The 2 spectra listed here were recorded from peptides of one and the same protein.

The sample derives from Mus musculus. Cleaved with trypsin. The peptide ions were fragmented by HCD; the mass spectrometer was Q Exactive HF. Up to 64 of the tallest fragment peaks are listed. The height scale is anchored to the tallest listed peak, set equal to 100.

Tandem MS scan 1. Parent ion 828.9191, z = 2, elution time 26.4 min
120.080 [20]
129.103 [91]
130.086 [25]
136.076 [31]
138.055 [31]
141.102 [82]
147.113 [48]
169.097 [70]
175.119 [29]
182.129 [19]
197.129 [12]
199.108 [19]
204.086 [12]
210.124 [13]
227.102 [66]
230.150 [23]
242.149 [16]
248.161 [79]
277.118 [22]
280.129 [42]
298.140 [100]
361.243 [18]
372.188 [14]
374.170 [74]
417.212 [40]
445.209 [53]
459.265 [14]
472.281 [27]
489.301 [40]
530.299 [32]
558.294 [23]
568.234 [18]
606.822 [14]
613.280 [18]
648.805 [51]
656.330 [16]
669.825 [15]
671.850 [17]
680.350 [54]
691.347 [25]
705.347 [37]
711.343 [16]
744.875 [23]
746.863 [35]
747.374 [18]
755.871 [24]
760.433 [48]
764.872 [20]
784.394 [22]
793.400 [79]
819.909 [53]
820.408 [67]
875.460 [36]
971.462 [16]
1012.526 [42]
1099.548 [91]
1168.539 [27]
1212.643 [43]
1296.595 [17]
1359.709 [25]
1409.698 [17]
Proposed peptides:
1. APEFLSHDRDQLTK [almost certain, 99%]
Peak identities:
b3+ 298.140
y1-H2O+ 129.103
y9+ 1099.548
a2+ 141.102
y2+ 248.161
y13++ 793.400
int PEF 374.170
b2+ 169.097
parent-NH3++ 820.408
int PE 227.102
y11++ 680.350
b4+ 445.209
parent-H2O++ 819.909
b11++ 648.805
y1+ 147.113
y6+ 760.433
y10+ 1212.643
b3-H2O+ 280.129
y8+ 1012.526
a4+ 417.212
y4+ 489.301
b12++ 705.347
y7+ 875.460
b13-H2O++ 746.863
a5+ 530.299
b10+ 1168.539
y4-NH3+ 472.281
y1-NH3+ 130.086
y11+ 1359.709
b13++ 755.871
y2-H2O+ 230.150
b5+ 558.294
y12++ 744.875
int EF 277.118
y13-H2O++ 784.394
immonium F 120.080
int PE-CO 199.108
y3+ 361.243
b11+ 1296.595
y11-NH3++ 671.850
b12+ 1409.698
int QL 242.149
int PEFLSH 711.343
y10++ 606.822

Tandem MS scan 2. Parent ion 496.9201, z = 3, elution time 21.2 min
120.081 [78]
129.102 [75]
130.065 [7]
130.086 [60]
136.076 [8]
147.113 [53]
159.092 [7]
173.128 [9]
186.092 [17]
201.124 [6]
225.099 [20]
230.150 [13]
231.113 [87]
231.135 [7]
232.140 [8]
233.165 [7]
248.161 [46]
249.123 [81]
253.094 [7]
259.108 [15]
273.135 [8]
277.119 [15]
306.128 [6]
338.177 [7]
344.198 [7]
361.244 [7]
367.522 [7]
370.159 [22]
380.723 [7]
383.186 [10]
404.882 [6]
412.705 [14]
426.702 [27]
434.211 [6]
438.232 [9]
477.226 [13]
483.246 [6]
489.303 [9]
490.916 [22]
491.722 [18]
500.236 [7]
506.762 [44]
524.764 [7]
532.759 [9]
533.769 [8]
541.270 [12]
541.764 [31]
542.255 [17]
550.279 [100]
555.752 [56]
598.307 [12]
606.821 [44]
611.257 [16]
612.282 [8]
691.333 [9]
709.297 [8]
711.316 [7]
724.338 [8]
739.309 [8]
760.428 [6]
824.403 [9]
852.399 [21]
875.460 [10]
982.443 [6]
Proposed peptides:
1. EFLSHDRDQLTK [almost certain, 99%]
Peak identities:
y9++ 550.279
a2+ 249.123
immonium F 120.081
y1-H2O+ 129.102
y1-NH3+ 130.086
b9-H2O++ 555.752
y1+ 147.113
y2+ 248.161
y10++ 606.821
y8++ 506.762
y9-NH3++ 541.764
parent-H2O+++ 490.916
int SH 225.099
b8-H2O++ 491.722
b2+ 277.119
b2-H2O+ 259.108
y2-H2O+ 230.150
y9-H2O++ 541.270
y10-NH3++ 598.307
y7+ 875.460
y7++ 438.232
int LS-CO 173.128
y4+ 489.303
int HD 253.094
y3+ 361.244
b6-H2O+ 711.316
y6++ 380.723
y2-NH3+ 231.135
y6+ 760.428
y10+++ 404.882
b8-H2O+ 982.443
int LS 201.124
b7-H2O++ 434.211

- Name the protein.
  Acyl-coenzyme A synthetase ACSM2, mitochondrial (Acsm2, Q8K0L3).

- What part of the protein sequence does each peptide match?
  APEFLSHDRDQLTK (513-526), EFLSHDRDQLTK (515-526).

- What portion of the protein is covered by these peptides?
  Together they cover 14 out of 575 residues (2%).